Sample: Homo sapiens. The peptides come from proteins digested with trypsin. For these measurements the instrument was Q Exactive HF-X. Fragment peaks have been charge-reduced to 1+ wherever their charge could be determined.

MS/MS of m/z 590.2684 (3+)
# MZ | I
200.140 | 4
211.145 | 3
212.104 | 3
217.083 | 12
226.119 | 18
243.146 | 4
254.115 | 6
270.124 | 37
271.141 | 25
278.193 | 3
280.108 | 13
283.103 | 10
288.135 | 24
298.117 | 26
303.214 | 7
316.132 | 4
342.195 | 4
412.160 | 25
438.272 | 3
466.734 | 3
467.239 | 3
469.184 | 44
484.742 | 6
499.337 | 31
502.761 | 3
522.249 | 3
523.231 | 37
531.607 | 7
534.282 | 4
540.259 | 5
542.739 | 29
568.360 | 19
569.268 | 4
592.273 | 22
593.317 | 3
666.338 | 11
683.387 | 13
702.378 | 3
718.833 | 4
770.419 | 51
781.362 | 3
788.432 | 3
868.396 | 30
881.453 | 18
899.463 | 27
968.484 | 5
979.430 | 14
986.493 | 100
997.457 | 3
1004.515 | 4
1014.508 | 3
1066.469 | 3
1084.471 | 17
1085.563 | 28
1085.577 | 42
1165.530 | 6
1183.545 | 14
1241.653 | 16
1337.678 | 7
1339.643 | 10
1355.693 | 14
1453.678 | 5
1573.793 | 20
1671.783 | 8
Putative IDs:
* EWNGVVSESDS(+79.97)PVKR - confident, 99%
Modifications: phosphorylation on S11; Elemental formula: C72H114N21O29P; Precursor error: +0.3 ppm; Backbone bonds with an ion: 9 of 14; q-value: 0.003
Assignments: 217.083 = SE internal | 271.141 = NGV internal | 288.135 = a2 | 298.117 = b2-H2O | 303.214 = y2 | 316.132 = b2 | 342.195 = y6-H3PO4++ | 412.160 = b3-H2O | 469.184 = b4-H2O | 499.337 = y4 | 542.739 = y9++ | 568.360 = y5-H3PO4 | 592.273 = y10++ | 666.338 = y5 | 683.387 = y6-H3PO4 | 718.833 = y13-NH3++ | 770.419 = y7-H3PO4 | 781.362 = y6 | 868.396 = y7 | 899.463 = y8-H3PO4 | 979.430 = y8-H2O | 986.493 = y9-H3PO4 | 1066.469 = y9-H2O | 1084.471 = y9 | 1085.563 = y10-H3PO4 | 1165.530 = y10-H2O | 1183.545 = y10 | 1241.653 = y12-H3PO4 | 1339.643 = y12 | 1355.693 = y13-H3PO4 | 1453.678 = y13